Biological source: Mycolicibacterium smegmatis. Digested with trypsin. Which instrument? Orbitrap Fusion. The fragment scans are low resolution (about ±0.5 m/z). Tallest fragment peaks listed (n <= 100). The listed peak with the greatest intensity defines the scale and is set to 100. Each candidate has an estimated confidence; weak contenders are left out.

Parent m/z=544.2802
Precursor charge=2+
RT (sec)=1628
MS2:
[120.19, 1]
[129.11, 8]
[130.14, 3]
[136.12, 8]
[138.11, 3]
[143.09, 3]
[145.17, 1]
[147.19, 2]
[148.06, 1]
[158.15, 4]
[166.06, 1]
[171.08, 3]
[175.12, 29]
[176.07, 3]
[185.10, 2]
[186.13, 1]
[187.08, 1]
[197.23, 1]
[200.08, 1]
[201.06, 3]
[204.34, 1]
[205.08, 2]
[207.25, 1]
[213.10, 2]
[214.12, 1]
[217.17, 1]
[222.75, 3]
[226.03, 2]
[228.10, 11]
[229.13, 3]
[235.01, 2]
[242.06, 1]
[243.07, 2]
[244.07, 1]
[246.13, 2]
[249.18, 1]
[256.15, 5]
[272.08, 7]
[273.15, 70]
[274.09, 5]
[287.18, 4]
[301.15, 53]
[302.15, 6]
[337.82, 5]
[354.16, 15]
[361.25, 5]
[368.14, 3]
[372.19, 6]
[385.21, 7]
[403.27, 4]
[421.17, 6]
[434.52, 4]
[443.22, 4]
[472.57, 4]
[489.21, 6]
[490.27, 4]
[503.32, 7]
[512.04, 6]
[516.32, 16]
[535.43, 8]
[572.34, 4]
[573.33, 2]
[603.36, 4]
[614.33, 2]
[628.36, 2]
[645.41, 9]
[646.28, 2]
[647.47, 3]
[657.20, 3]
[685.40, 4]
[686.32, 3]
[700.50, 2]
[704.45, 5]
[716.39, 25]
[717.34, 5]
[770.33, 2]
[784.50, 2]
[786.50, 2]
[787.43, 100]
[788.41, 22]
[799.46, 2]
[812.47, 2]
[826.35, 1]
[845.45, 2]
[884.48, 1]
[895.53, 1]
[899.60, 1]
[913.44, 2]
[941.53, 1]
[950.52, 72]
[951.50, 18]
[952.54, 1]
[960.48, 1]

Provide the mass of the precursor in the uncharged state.
Subtract 1.00728 from the m/z and multiply the result by 2: 1086.546 Da.

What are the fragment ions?
imm. Y 136.12, y1-17 158.15, y1 175.12, a2 273.15, y2-17 287.18, b2 301.15, b3-18 354.16, b3 372.19, y3 403.27, b4 443.22, y4 516.32, b5 572.34, b5 iso1 573.33, y5-17 628.36, y5 645.41, y5 iso1 646.28, b6 685.40, y6 716.39, y6 iso1 717.34, b7 784.50, y7 787.43, y7 iso1 788.41, y8 950.52, y8 iso1 951.50

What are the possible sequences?
1) HYAAELVER (0.99)

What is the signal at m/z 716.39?
m/z 716.39 = y6; the last 6 residues (AELVER), charge 1+.